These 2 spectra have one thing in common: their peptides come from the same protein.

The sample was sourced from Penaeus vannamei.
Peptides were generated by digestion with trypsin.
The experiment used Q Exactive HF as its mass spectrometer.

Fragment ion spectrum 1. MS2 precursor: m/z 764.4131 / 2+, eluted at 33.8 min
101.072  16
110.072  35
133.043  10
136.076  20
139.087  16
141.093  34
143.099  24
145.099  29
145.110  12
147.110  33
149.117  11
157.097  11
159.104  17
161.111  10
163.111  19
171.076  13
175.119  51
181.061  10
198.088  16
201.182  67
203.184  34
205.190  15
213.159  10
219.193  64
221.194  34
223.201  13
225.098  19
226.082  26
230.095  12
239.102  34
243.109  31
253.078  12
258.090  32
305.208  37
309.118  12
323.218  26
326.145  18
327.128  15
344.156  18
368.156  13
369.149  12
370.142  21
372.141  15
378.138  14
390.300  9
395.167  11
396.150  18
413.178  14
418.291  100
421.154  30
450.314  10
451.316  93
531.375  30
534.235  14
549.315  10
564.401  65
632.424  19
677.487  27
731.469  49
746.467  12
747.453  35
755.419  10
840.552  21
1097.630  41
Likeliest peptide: QNTSPC(cam)YILK(itraq8)
Conf.: confident, 99%
Next best: none found
Fragment annotation: y1 (451.316) | y2 (564.401) | y6 (1097.630) | b2 (243.109) | internal-PC(cam)Y (421.154) | y3 (677.487) | b2-17 (226.082) | y4 (840.552) | imm. Y (136.076) | b2-18 (225.098) | b3-18 (326.145) | b3 (344.156) | a1 (101.072) | b3-17 (327.128) | b4-18 (413.178) | internal-PC(cam)YI (534.235) | imm. C(cam) (133.043) | y6^2 (549.315)

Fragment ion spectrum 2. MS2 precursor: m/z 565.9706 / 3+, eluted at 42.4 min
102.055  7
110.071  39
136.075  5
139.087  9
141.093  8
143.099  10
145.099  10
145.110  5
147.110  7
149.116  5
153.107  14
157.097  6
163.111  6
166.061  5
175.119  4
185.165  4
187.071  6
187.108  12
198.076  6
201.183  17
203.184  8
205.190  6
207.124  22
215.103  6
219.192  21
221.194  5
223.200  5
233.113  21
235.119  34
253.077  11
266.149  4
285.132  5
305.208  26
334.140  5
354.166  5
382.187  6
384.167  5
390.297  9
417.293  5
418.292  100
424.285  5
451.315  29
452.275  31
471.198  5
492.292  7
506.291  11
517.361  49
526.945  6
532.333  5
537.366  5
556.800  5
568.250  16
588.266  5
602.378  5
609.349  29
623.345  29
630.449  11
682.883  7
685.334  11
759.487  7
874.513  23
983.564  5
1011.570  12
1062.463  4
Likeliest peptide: (itraq8)-IVLEDHPHFADV
Conf.: confident, 99%
Next best: none found
Fragment annotation: b1 (418.292) | b2 (517.361) | imm. H (110.071) | internal-HP (235.119) | b8^2 (623.345) | cleaved tag (305.208) | b5 (874.513) | internal-HP-28 (207.124) | y2 (233.113) | internal-PHFAD (568.250) | b6 (1011.570) | y6 (685.334) | b3 (630.449) | b6^2 (506.291) | a1 (390.297) | imm. E (102.055) | b4 (759.487) | internal-PHF (382.187) | internal-AD (187.071) | y2-18 (215.103) | y5 (588.266) | internal-FAD (334.140) | internal-HFAD (471.198) | internal-HF (285.132)

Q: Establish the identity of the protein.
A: Uncharacterized protein (C7M84_009146, A0A3R7M492).

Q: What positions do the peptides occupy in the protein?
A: IVLEDHPHFADV (63-74), QNTSPCYILK (179-188).

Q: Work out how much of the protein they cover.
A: 22 of 386 residues (6%).